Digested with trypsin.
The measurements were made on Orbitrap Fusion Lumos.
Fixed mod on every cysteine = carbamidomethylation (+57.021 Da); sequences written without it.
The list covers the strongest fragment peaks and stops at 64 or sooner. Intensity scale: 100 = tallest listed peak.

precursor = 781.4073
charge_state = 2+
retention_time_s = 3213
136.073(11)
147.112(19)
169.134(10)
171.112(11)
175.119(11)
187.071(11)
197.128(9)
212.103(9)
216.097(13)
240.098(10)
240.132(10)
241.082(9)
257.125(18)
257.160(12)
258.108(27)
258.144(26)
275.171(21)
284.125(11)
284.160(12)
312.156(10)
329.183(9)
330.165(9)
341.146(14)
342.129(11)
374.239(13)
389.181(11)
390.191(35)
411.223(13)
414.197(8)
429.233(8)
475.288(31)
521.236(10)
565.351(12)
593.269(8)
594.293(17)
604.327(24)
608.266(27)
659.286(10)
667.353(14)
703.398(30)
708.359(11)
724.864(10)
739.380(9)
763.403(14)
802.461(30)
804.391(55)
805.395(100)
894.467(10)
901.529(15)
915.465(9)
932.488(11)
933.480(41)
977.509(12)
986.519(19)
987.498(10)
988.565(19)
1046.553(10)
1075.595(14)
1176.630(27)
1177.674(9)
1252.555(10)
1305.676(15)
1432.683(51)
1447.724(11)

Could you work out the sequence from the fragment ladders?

Precursor neutral mass is 1560.800 Da (m/z 781.4073, charge state 2+).

y ladder as read from the C-terminus, with water plus a proton (19.018) as the base:
y1 147.112: +128.094 = K
y2 275.171: +128.059 = Q
y3 374.239: +99.068 = V
y4 475.288: +101.049 = T
y5 604.327: +129.039 = E
y6 703.398: +99.071 = V
y7 802.461: +99.063 = V
y8 901.529: +99.068 = V
y9 988.565: +87.036 = S
y10 1075.595: +87.030 = S
y11 1176.630: +101.035 = T
y12 1305.676: +129.046 = E
Subtract the last y ion from the whole peptide (MH+): 256.13 = perhaps Q + Q

Result: <256.13>ETSSVVVETVQK, incomplete where a mass is shown.

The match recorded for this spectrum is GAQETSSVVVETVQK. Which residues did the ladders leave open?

256.13: GAQ, 256.117 by calculation
Whole peptide: calculated 1560.800 Da, measured 1560.800.

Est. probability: 99%
Labelled peaks: y1 = 147.112 | y2 = 275.171 | y3 = 374.239 | y4 = 475.288 | y5 = 604.327 | y6 = 703.398 | y7 = 802.461 | y8 = 901.529 | y9 = 988.565 | y10 = 1075.595 | y11 = 1176.630 | y12 = 1305.676 | b3 = 257.125 | y2-H2O = 257.160 | y2-NH3 = 258.144 | b3-NH3 = 240.098 | int VET-H2O = 312.156 | int TVQ = 329.183 | int VET = 330.165 | int VVET = 429.233